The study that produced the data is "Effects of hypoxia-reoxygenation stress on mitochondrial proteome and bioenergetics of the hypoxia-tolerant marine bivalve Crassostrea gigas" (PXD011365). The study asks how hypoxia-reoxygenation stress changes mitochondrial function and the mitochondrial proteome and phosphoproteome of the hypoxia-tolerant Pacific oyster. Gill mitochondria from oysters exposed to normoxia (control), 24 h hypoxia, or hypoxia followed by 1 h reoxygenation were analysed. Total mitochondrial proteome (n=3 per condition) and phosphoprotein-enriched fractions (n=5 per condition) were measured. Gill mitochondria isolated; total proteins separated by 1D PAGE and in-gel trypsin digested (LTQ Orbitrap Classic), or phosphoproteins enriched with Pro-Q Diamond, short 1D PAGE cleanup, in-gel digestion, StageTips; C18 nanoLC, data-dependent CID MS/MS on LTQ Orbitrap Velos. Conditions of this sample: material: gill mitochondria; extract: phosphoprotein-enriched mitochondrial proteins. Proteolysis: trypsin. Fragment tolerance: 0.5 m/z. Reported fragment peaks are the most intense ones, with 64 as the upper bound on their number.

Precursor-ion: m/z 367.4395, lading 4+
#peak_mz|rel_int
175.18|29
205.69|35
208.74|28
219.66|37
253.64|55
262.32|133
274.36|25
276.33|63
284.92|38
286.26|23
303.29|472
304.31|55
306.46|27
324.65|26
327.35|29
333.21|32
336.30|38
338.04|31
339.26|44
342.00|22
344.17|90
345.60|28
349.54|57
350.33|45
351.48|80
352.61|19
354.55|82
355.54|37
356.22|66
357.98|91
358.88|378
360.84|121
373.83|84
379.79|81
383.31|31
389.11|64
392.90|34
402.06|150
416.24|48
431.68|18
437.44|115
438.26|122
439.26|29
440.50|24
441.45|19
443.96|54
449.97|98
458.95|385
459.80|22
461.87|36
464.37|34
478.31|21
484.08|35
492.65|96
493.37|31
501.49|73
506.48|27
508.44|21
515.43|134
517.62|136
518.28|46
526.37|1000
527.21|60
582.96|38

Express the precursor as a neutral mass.
Multiplying (m/z − 1.00728) by 4 gives a neutral mass of 1465.729 Da.

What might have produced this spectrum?
- DHGQLNKEEIQR, secure, 99%

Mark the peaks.
526.37,b9++
303.29,y2+
458.95,y7++
402.06,y6++
515.43,y8++
438.26,b4+
449.97,y7-H2O++
344.17,y8+++
416.24,y3+
175.18,y1+
439.26,b4+ 13C

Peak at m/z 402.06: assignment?
The peak at m/z 402.06 comes from y6++, that is, the last 6 residues (KEEIQR), charge 2+.

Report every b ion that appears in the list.
b4 and b9.